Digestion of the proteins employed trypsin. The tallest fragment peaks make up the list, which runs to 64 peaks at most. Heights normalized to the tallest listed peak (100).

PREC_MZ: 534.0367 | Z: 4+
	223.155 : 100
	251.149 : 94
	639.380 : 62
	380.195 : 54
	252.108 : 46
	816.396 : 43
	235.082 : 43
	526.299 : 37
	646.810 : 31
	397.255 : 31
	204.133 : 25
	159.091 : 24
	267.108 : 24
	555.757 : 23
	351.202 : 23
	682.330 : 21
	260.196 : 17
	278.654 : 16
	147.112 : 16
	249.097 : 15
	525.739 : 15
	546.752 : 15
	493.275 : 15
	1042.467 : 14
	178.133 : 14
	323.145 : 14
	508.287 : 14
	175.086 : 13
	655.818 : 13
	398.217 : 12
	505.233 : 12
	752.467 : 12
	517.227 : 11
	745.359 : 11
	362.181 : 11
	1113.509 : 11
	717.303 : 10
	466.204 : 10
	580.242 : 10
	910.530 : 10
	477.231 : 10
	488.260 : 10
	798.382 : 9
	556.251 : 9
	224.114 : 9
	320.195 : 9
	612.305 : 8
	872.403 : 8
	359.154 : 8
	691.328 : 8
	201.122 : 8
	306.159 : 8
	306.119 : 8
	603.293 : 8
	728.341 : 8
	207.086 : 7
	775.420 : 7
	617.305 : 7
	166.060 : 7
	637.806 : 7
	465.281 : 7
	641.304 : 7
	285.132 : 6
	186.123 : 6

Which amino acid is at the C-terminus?
K, that is, lysine.

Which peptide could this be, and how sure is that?
HIFWGSGSHTLSALLEHLK, 99%

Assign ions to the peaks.
147.112 is y1 +K; 260.196 is y2 +L; 397.255 is y3 +H; 526.299 is y4 +E; 639.380 is y5 +L; 320.195 is y5^2; 752.467 is y6 +L; 910.530 is y8 +SA; 775.420 is y15^2; 251.149 is b2 +HI; 398.217 is b3 +F; 728.341 is b6 +WGS; 872.403 is b8 +GS; 505.233 is b9^2 +H; 555.757 is b10^2 +T; 612.305 is b11^2 +L; 655.818 is b12^2 +S; 691.328 is b13^2 +A; 508.287 is y4-H2O; 546.752 is b10-H2O^2; 603.293 is b11-H2O^2; 646.810 is b12-H2O^2; 682.330 is b13-H2O^2; 223.155 is a2; 201.122 is LS internal; 249.097 is EH-H2O internal; 267.108 is EH internal; 493.275 is LLEH internal; 159.091 is Imm-W

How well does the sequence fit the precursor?
The error is +0.5 ppm relative to the theoretical m/z of 534.0365.

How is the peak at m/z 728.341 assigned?
mz=728.341; ion=b6; description=the first 6 residues (HIFWGS), charge 1+

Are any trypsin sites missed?
Missed cleavages: none.